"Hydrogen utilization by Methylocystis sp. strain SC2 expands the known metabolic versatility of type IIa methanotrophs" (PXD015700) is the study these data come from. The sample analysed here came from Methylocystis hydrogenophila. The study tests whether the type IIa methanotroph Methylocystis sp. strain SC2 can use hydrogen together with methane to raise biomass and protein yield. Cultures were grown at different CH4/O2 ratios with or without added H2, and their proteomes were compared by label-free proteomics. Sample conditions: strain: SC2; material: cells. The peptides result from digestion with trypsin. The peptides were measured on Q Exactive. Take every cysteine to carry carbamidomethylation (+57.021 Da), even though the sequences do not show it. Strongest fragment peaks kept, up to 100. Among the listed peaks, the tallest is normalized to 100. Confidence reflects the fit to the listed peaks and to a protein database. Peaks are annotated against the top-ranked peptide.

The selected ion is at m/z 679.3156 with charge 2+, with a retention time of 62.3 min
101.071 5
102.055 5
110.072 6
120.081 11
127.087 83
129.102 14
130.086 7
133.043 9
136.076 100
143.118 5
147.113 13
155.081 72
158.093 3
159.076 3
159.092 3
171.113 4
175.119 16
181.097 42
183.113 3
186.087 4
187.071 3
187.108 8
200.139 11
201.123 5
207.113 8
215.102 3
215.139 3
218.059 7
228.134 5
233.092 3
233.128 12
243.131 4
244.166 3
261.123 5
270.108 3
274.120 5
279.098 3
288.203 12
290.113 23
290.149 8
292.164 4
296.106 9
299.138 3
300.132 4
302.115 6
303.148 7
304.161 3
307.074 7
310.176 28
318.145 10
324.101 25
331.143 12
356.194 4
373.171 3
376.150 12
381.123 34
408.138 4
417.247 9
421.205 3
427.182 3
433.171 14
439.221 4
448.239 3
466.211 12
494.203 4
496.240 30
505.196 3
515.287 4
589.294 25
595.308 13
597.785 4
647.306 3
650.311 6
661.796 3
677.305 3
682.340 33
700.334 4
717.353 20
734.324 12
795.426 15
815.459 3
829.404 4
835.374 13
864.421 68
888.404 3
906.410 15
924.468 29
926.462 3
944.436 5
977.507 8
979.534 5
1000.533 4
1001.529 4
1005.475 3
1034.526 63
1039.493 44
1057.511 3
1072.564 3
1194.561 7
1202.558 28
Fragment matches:
175.12 → y1 +R
288.20 → y2 +I
417.25 → y3 +E
589.29 → y5 +GD
717.35 → y6 +Q
864.42 → y7 +F
977.51 → y8 +I
1034.53 → y9 +G
1194.56 → y10 +C
597.79 → y10^2
324.10 → b2 +YC
381.12 → b3 +G
494.20 → b4 +I
158.09 → y1-NH3
296.11 → a2
466.21 → a4
331.14 → CGI internal
101.07 → immonium Q
102.06 → immonium E
120.08 → immonium F
133.04 → immonium C(cam)
136.08 → immonium Y
Assignment: YCGIFQGDEIR (99%)
PTMs: only the fixed ones
Formula: C59H88N16O19S
Calculated monoisotopic mass: 1356.6132 Da
Intensity explained: 36%
Cleavages seen: 9 of 10
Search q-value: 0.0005
Precursor neutral mass: 1356.617 Da